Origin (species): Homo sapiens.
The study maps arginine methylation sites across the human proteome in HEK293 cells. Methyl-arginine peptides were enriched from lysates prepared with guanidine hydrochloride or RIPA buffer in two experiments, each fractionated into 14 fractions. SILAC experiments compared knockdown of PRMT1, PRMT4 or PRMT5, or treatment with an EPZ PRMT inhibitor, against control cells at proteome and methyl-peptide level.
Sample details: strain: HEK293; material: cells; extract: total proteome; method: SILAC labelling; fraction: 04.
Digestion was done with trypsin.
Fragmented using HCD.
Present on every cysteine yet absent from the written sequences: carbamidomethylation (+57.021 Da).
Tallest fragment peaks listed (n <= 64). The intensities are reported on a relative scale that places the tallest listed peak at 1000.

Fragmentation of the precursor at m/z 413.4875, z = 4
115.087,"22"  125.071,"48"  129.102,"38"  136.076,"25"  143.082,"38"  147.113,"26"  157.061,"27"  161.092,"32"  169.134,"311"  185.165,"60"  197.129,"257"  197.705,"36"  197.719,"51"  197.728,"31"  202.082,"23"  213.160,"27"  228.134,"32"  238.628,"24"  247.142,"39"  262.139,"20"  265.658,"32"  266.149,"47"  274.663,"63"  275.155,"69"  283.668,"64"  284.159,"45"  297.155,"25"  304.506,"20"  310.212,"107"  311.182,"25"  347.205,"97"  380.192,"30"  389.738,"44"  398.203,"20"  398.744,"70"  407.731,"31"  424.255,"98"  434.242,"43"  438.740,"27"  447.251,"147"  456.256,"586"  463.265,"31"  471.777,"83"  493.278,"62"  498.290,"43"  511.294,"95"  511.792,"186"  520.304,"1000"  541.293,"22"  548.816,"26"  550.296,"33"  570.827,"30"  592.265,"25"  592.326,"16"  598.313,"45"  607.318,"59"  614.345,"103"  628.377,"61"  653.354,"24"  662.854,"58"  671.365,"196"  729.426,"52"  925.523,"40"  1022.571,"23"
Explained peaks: 147.113 (y1); 262.139 (y2); 628.377 (y5); 729.426 (y6); 471.777 (y8^2); 520.304 (y9^2); 347.205 (y9^3); 570.827 (y10^2); 614.345 (y11^2); 671.365 (y12^2); 197.129 (b2); 310.212 (b3); 424.255 (b4); 129.102 (y1-H2O); 925.523 (y8-NH3); 463.265 (y8-NH3^2); 1022.571 (y9-NH3); 511.792 (y9-NH3^2); 662.854 (y12-NH3^2); 493.278 (b5-H2O); 169.134 (a2); 185.165 (int(VI-CO)); 202.082 (int(NS)); 213.160 (int(VI)); 228.134 (int(IN)); 311.182 (int(PGR))
Top candidate: PVINSTPGRTPLRDK
Confidence: 0.99
Mods: none
Molecular formula: C71H123N23O22
Monoisotopic mass: 1649.9213 Da
Precursor error: -0.2 ppm
Backbone bonds with an ion: 10 of 14
Protein: Cell division cycle 5-like protein (CDC5L, Q99459)
Location: 433-447
Neutral mass: 1649.921 Da
Residues the ladder does not order: P1-V2, G8-R9, P11-R13